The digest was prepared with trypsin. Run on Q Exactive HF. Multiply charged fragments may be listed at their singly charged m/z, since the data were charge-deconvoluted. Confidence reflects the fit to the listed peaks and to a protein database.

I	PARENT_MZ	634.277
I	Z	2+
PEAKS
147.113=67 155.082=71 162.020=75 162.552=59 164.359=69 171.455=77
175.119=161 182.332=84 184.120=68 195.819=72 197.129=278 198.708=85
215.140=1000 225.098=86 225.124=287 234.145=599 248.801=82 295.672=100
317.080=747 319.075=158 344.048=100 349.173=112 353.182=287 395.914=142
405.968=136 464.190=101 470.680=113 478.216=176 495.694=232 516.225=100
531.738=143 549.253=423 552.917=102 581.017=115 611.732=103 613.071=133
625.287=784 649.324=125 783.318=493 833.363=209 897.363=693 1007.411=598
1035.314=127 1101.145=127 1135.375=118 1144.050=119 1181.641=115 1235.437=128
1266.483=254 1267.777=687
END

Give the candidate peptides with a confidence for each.
ELQNSM[+15.9949]AEDSK 0.99

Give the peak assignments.
y_1 = 147.113; y_2 = 234.145; y_3 = 349.173; y_4 = 478.216; y_5 = 549.253; y_7 = 783.318; y_8 = 897.363; y_8-CH4SO = 833.363; y_9-H2O = 1007.411; b_2-H2O = 225.124; b_3-H2O = 353.182; a_2 = 215.140

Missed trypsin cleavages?
Count: 0.

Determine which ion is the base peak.
Ion: a_2. m/z: 215.140. Corresponds to the first 2 residues (EL), charge 1+, minus CO.

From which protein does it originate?
Structural maintenance of chromosomes protein 2 (Smc2, Q8CG48), residues 333 to 343.

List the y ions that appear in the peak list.
y1, y2, y3, y4, y5, y7 and y8.